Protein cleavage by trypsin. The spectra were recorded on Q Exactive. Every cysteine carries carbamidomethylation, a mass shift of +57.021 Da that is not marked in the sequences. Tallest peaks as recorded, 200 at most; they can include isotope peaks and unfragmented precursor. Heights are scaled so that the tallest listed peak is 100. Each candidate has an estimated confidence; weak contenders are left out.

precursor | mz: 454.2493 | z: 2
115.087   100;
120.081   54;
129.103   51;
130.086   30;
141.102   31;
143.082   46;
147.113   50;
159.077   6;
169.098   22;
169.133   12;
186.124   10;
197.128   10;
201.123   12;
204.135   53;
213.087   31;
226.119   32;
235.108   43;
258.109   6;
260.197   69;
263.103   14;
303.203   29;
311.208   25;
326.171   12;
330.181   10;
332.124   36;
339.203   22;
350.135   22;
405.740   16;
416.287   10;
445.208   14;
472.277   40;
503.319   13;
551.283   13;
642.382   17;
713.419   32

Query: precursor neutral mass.
906.484 Da, calculated as (m/z − 1.00728) × 2.

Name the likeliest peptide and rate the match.
AADFSLVGK
Certainty: 0.99

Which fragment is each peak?
147.113 → y1
204.135 → y2
303.203 → y3
416.287 → y4
503.319 → y5
143.082 → b2
258.109 → b3
129.103 → y1-H2O
130.086 → y1-NH3
186.124 → y2-H2O
115.087 → a2
332.124 → int. DFS-H2O
350.135 → int. DFS
120.081 → imm. F